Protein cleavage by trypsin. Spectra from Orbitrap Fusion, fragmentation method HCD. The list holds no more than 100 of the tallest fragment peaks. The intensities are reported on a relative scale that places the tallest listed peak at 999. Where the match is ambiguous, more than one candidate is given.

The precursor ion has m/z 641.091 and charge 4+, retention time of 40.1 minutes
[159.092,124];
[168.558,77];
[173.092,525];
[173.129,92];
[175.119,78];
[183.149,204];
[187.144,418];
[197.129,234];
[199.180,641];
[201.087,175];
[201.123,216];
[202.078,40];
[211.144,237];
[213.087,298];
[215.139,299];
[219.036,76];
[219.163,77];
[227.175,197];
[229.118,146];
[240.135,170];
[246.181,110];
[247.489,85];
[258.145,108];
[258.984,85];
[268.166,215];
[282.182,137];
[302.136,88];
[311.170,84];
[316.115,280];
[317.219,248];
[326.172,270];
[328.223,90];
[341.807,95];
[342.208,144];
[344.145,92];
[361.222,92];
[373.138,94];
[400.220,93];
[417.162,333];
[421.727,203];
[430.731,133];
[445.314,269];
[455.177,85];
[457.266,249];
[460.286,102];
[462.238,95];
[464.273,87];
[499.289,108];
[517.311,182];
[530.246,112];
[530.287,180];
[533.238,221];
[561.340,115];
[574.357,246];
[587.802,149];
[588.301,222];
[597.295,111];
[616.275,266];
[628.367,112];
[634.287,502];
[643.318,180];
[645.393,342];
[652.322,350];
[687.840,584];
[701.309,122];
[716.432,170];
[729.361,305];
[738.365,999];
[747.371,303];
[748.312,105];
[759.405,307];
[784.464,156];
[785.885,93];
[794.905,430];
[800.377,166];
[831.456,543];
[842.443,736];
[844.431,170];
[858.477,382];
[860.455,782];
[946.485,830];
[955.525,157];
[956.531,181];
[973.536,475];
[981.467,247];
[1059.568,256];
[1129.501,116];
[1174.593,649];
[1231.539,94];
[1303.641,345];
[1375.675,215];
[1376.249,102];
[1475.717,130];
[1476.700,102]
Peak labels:
y2+	246.181
y3+	317.219
y4+	445.314
y5+	574.357
y6+	645.393
y7+	716.432
y8+	831.456
y9+	946.485
y10+	1059.568
y10++	530.287
y11+	1174.593
y11++	587.802
y12+	1303.641
y12++	652.322
y13++	687.840
y14+	1475.717
y14++	738.365
y15++	794.905
b2+	227.175
b6+	628.367
b7+	759.405
b8+	860.455
b8++	430.731
b9+	973.536
y12-H2O++	643.318
y14-H2O++	729.361
b8-H2O+	842.443
b8-H2O++	421.727
b9-H2O+	955.525
a2+	199.180
TA internal	173.092
TI-CO internal	187.144
TI-H2O internal	197.129
AE internal	201.087
DL-CO internal	201.123
TI internal	215.139
DL internal	229.118
KE-H2O internal	240.135
KE internal	258.145
TAE internal	302.136
AED internal	316.115
TII internal	328.223
DLD internal	344.145
DDAA internal	373.138
AAEK internal	400.220
TAED internal	417.162
b9-H2O+ 13C	956.531
First choice: ILKESGMTIITAEDLDDAAEKAVK [secure, 99%]
Modified residues: none; Molecular formula: C110H189N27O40S; Cleavages seen: 18 of 23; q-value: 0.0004; Order taken from the database: K3-G6, V23-K24